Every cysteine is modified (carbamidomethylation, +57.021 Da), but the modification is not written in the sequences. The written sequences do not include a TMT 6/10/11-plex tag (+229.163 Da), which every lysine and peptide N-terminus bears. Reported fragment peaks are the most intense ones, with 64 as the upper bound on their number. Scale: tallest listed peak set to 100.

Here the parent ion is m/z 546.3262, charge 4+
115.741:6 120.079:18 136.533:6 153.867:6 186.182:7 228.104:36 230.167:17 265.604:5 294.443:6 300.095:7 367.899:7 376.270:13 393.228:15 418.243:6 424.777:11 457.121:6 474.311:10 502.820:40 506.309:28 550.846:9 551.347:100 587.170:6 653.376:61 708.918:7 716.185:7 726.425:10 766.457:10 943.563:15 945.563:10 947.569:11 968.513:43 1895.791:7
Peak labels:
376.270: y1
424.777: y3++
474.311: y4++
502.820: y5++
551.347: y6++
367.899: y6+++
708.918: y9++
393.228: b1
506.309: b2
653.376: b3
766.457: b4
968.513: b6
726.425: internal PGVKD
120.079: imm(F)
230.167: cleaved tag
Rank 1: YLFLSDLPGVKDK
Assignment confidence: secure
Calculated monoisotopic mass: 2181.3018 Da
Error: -11.9 ppm
Matched intensity: 72%
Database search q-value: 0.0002
Source protein: ATP synthase subunit s, mitochondrial (Dmac2l, Q9CRA7)
Location: 167-179
Species: Mus musculus
Measured neutral mass: 2181.276 Da
Residues the ladder does not order: S5-D6, K11-D12

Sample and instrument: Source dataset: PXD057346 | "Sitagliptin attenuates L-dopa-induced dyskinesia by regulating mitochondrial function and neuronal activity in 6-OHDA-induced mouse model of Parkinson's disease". The sample material stems from Mus musculus. Recorded for this sample: run type: fraction series; material: striatum; mixed conditions: vehicle + L-dopa and sitagliptin + L-dopa; fraction: fraction 03. Cleavage enzyme: trypsin. Acquired on Orbitrap Exploris 240 with HCD.